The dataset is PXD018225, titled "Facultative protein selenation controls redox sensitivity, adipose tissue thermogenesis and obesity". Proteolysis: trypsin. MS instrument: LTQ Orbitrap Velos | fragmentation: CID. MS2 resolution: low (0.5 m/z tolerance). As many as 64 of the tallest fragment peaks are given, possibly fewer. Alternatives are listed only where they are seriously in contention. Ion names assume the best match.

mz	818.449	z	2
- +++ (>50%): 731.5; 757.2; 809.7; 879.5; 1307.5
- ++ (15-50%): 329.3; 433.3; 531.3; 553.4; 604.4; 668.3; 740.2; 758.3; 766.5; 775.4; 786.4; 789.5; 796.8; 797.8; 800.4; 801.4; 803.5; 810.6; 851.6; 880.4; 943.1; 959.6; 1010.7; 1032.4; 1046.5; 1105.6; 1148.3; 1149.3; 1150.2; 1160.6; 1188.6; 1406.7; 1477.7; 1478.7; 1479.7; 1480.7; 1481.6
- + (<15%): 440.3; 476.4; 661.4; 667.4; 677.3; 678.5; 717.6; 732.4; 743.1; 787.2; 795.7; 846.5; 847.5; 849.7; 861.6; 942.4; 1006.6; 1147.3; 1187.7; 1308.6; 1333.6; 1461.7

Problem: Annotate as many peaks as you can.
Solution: 1307.5 y11, 809.7 prec-H2O++, 1032.4 y9, 604.4 b3, 1160.6 y10, 959.6 b7, 329.3 b1, 789.5 b5, 1046.5 b8, 1308.6 y11 isotope, 847.5 y7, 1333.6 b10, 661.4 b4, 677.3 y5, 476.4 b2, 1461.7 b11, 846.5 b6

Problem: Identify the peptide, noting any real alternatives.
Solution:
  (+229.16)-VFQGQGLSTWQR (99%)

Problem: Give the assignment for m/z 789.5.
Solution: Assignment for m/z 789.5: b5, i.e. the first 5 residues (VFQGQ), charge 1+.

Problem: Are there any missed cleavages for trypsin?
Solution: The peptide contains none.

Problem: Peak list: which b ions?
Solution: b1, b2, b3, b4, b5, b6, b7, b8, b10 and b11.

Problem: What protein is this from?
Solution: Adhesion G protein-coupled receptor E5 (Adgre5, Q9Z0M6), residues 626 to 637.